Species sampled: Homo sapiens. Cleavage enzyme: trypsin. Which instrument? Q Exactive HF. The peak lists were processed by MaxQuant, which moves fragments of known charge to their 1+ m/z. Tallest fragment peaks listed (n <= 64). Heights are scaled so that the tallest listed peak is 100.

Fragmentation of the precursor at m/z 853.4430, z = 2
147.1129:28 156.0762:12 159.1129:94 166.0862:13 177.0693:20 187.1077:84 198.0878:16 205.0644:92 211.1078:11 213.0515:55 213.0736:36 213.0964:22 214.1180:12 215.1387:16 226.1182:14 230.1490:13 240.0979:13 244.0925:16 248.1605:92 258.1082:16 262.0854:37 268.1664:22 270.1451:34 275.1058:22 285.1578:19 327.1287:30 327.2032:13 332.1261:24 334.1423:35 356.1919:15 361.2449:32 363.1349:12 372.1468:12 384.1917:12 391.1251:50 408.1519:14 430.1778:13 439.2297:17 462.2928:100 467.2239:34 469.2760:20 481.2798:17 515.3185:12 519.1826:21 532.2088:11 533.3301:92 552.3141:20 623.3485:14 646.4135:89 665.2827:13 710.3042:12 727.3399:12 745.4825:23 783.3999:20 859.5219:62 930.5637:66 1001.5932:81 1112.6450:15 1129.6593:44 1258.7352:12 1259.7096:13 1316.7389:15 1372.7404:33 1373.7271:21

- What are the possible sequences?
  SVM[+15.9949]GGEQAANVLATITK
How sure: almost certain
Runners-up: none close

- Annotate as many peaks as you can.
  y1 at 147.1129, y2 at 248.1605, y3 at 361.2449, y4 at 462.2928, y5 at 533.3301, y6 at 646.4135, y7 at 745.4825, y8 at 859.5219, y9 at 930.5637, y10 at 1001.5932, y11 at 1129.6593, y14 at 1372.7404, b2 at 187.1077, b3 at 334.1423, y2-H2O at 230.1490, y5-H2O at 515.3185, b3-CH4SO at 270.1451, b5-H2O at 430.1778, a2 at 159.1129, internal M[+15.9949]G-CO at 177.0693, internal M[+15.9949]G at 205.0644, internal NV at 214.1180, internal TI at 215.1387, internal EQ-H2O at 240.0979, internal GGE at 244.0925, internal EQ at 258.1082, internal M[+15.9949]GG at 262.0854, internal ANV at 285.1578, internal NVL at 327.2032, internal AANV at 356.1919, internal M[+15.9949]GGE at 391.1251

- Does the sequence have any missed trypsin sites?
  Zero missed sites.

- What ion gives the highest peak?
  The ion y4 gives the peak at m/z 462.2928; it corresponds to the last 4 residues (TITK), charge 1+.

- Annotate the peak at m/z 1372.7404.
  The peak at m/z 1372.7404 is y14: the last 14 residues (GGEQAANVLATITK), charge 1+.

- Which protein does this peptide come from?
  Methylcrotonoyl-CoA carboxylase beta chain, mitochondrial (MCCC2, Q9HCC0), residues 471 to 487.